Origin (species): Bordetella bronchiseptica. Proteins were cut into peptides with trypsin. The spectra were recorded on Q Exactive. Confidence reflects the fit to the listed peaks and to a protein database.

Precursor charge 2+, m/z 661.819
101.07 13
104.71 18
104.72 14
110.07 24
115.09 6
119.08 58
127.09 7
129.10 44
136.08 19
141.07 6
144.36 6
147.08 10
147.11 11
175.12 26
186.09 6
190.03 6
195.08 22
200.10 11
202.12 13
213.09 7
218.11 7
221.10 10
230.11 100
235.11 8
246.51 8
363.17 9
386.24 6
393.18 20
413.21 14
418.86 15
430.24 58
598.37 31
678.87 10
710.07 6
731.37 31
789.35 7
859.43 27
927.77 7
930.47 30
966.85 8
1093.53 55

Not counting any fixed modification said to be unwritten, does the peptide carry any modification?
Negative.

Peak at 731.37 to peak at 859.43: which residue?
Between the peaks lies a gap of 128.06, matching glutamine (Q), for which the residue mass is 128.06.

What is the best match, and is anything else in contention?
TQYAQATEPASR
Est. probability: 0.99
Could also be: nothing close

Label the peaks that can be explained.
mz,ion
101.07,Imm-Q
136.08,Imm-Y
175.12,y1+
200.10,int. AQ
202.12,a2+
213.09,b2-NH3+
230.11,b2+
235.11,int. YA
363.17,int. QYA
393.18,b3+
413.21,y4-NH3+
430.24,y4+
731.37,y7+
859.43,y8+
930.47,y9+
1093.53,y10+

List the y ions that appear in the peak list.
y1, y4, y7, y8, y9 and y10.